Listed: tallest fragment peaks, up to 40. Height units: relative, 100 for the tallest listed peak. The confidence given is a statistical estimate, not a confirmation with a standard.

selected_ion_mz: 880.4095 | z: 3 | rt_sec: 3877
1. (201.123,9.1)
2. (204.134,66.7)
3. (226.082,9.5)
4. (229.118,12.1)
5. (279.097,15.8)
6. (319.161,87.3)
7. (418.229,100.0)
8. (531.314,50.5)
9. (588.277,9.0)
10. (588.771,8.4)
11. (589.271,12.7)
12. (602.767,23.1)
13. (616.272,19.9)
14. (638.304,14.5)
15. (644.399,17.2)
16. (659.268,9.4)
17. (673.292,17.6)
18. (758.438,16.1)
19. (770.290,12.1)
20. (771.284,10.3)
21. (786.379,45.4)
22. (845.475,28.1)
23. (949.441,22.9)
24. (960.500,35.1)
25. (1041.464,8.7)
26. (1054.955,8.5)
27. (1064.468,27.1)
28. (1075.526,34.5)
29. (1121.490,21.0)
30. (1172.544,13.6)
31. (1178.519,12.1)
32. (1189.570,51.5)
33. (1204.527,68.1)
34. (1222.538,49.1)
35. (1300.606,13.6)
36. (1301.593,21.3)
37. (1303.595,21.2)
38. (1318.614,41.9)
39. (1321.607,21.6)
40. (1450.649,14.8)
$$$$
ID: YDTVHGIYDGTVENDDSNLIVDGK (99%)
Molecular formula: C113H171N29O44 | Calculated mass: 2638.2035 Da | Error: +1.2 ppm | Intensity explained: 91% | Backbone bonds with an ion: 19 of 23 | Species: Ectocarpus siliculosus | Residues whose order the peaks leave open: Y1-D2, T3-H5, G23-K24
Interpreted peaks: int(TV) (201.123) | y2 (204.134) | int(VE) (229.118) | b2 (279.097) | y3 (319.161) | y4 (418.229) | y5 (531.314) | a5 (588.277) | b11-H2O 2+ (602.767) | b5 (616.272) | y6 (644.399) | b6 (673.292) | y7 (758.438) | b7 (786.379) | y8 (845.475) | b8 (949.441) | y9 (960.500) | b19 2+ (1054.955) | b9 (1064.468) | y10 (1075.526) | b10 (1121.490) | y11-NH3 (1172.544) | y11 (1189.570) | b11-H2O (1204.527) | b11 (1222.538) | y12-H2O (1300.606) | y12-NH3 (1301.593) | b12-H2O (1303.595) | y12 (1318.614) | b12 (1321.607) | b13 (1450.649)

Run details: The material is from Ectocarpus siliculosus. Sample conditions: strain: Ec32; material: histones from isolated nuclei; extract: acid-extracted histones, SDS-PAGE gel band, protease digest. Protein cleavage by trypsin. Which instrument and fragmentation? Q Exactive HF-X and HCD.